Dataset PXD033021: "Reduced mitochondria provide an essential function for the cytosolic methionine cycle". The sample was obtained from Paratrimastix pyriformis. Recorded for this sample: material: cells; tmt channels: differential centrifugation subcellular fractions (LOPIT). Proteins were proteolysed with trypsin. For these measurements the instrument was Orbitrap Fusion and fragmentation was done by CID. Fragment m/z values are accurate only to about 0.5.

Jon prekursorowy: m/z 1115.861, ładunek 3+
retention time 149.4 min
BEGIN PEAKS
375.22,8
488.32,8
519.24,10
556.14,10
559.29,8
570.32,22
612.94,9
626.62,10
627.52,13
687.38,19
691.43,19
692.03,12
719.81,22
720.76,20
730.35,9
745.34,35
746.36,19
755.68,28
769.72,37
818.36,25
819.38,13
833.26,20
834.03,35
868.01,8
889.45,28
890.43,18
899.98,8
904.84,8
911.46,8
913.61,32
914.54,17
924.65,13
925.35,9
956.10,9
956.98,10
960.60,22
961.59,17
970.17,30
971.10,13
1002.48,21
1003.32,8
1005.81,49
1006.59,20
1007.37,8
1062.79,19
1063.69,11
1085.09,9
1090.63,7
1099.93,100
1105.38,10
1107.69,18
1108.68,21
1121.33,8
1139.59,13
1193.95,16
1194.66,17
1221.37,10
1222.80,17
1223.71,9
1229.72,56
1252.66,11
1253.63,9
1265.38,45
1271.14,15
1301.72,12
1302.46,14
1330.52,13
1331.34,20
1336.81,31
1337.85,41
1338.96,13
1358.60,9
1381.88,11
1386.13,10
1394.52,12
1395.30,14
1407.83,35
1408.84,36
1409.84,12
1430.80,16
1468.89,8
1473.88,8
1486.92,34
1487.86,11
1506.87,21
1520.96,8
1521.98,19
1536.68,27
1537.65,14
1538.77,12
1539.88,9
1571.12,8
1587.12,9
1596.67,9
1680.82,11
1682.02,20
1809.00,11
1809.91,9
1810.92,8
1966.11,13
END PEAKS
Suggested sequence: [TMT6plex]-EC[Carbamidomethyl]PEPC[Carbamidomethyl]HIEGVQC[Carbamidomethyl]LANDFAAMQALVTR, 0.99
Mods: a TMT 6/10/11-plex tag on the N-terminus, carbamidomethylation on C2, carbamidomethylation on C6 and carbamidomethylation on C13; Molecular formula: C138[13C]4H226N39[15N]O45S4; Calculated monoisotopic mass: 3344.5613 Da; Explained intensity: 43%; Cleavages seen: 20 of 26; Source protein: Narbonolide/10-deoxymethynolide synthase PikA1 (PAPYR_8948, A0ABQ8U9J5); Protein's organism: Paratrimastix pyriformis
Assigned peaks:
mz,ion
375.22,y(3)
488.32,y(4)
519.24,b(2)
559.29,y(5)
570.32,b(7)++
687.38,y(6)
691.43,b(9)++
719.81,b(10)++
745.34,b(4)
746.36,b(4) M+1
769.72,b(11)++
818.36,y(7)
819.38,y(7) M+1
868.01,y(23)+++
889.45,y(8)
890.43,y(8) M+1
913.61,b(13)++
960.60,y(9)
961.59,y(9) M+1
970.17,b(14)++
1002.48,b(6)
1003.32,b(6) M+1
1005.81,b(15)++
1062.79,b(16)++
1090.63,y(10)-NH3
1107.69,y(10)
1139.59,b(7)
1193.95,b(18)++
1222.80,y(11)
1223.71,y(11) M+1
1252.66,b(8) or y(22)++
1330.52,b(21)++
1336.81,y(12)
1394.52,b(22)++
1407.83,y(13)
1408.84,y(13) M+1
1520.96,y(14)
1680.82,y(15)
1809.00,y(16)
1809.91,y(16) M+1